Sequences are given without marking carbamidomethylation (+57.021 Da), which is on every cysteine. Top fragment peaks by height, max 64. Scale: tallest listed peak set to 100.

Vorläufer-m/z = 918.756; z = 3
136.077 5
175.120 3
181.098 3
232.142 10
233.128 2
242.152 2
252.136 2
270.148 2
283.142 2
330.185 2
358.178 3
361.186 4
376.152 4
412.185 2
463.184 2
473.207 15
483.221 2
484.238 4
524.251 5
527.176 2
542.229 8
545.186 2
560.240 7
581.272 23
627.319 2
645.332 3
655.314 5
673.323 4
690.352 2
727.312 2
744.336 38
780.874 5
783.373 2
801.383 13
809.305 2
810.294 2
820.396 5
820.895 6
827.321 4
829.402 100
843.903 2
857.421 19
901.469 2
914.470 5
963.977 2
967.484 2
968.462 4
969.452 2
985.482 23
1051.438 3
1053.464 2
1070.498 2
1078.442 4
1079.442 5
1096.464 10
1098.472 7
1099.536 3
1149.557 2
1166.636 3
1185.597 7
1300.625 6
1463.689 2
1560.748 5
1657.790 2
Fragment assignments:
y14 2+	829.402
y6	744.336
y5	581.272
y8	985.482
y7	857.421
internal-PPYD	473.207
y2	232.142
y10	1185.597
internal-PPYDS	560.240
y14-NH3 2+	820.895
y11	1300.625
y4	524.251
y13	1560.748
y13 2+	780.874
Imm-Y	136.077
y14-H2O 2+	820.396
y8-NH3	968.462
internal-PPYDSI	673.323
y3	361.186
internal-PYD	376.152
y3 2+	181.098
internal-PPY	358.178
y1	175.120
internal-IQ	242.152
internal-PTA-H2O	252.136
y14	1657.790
internal-PTA	270.148
y12	1463.689
internal-PTAPPY	627.319
y17 2+	963.977
internal-PYDS	463.184
y6-NH3	727.312
Match: [+42.0106]-IQEADNDPTAPPYDSIQIYGYEGR - fairly high
Formula: C121H176N30O44; Protein: Cadherin-11 (CDH11, P55287); Residues: 725-748; Organism: Homo sapiens; Observed mass: 2753.246 Da; Order not shown by the fragments: I1-D7, P8-A10, S15-I16

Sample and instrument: This sample is of Homo sapiens origin. Protease for the digest: trypsin. Fragmentation type: HCD.